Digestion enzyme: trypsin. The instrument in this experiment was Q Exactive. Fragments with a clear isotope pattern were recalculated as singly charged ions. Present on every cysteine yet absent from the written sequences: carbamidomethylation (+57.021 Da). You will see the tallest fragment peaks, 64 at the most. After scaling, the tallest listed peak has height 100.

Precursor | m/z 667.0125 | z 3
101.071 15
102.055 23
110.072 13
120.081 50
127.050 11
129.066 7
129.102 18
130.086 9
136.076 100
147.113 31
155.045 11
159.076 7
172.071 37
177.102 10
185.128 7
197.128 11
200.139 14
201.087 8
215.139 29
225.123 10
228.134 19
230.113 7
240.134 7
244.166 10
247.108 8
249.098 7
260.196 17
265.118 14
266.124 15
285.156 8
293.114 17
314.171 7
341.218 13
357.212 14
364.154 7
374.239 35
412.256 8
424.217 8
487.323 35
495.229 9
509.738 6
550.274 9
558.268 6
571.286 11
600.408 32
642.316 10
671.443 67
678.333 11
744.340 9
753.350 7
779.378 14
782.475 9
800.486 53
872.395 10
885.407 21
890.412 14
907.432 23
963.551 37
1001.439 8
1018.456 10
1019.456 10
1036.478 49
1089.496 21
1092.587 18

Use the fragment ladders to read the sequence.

At charge 3+, a precursor m/z of 667.0125 gives a neutral mass of 1998.016 Da.

y series, read from the C-terminus, starting from water plus a proton (19.018):
y1 147.113: +128.095 = K
y2 260.196: +113.083 = L/I
y3 374.239: +114.043 = N
y4 487.323: +113.084 = L/I
y5 600.408: +113.085 = L/I
y6 671.443: +71.035 = A
y7 800.486: +129.043 = E
y8 963.551: +163.065 = Y
y9 1092.587: +129.036 = E
Difference between MH+ and the last y ion: 906.44 = an unread stretch

b series read N-terminus first; origin at a proton (1.007):
b2 172.071: +171.064 = a gap that could be G + N
b3 285.156: +113.085 = L/I
b5 550.274: +265.118 = a gap that could be H + Q
b6 678.333: +128.059 = Q
b7 779.378: +101.045 = T
b8 907.432: +128.054 = Q
b9 1036.478: +129.046 = E

So far the sequence reads [gap 171.064]L[gap 265.118]QTQEYEALLNLK, with masses in place of the unread parts. L = Leu or Ile.

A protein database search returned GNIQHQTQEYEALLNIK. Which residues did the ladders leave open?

GN weighs 171.064, for the gap of 171.064.
QH weighs 265.117, for the gap of 265.118.
Calculated mass 1998.017 Da; observed 1998.016 Da.

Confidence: 99%
Peak assignments:
  101.07 imm. Q
  102.06 imm. E
  110.07 imm. H
  129.10 y1-H2O
  130.09 y1-NH3
  136.08 imm. Y
  147.11 y1
  155.05 b2-NH3
  172.07 b2
  185.13 AL internal
  200.14 NI-CO internal
  201.09 EA internal
  228.13 NI internal
  230.11 QT internal
  244.17 y4(2+)
  260.20 y2
  265.12 EY-CO internal
  266.12 QH internal
  285.16 b3
  293.11 EY internal
  314.17 EAL internal
  341.22 LLN internal
  357.21 y3-NH3
  374.24 y3
  412.26 ALLN internal
  487.32 y4
  495.23 QHQT internal
  509.74 b9-H2O(2+)
  550.27 b5
  600.41 y5
  671.44 y6
  678.33 b6
  779.38 b7
  782.48 y7-H2O
  800.49 y7
  890.41 b8-NH3
  907.43 b8
  963.55 y8
  1019.46 b9-NH3
  1036.48 b9
  1092.59 y9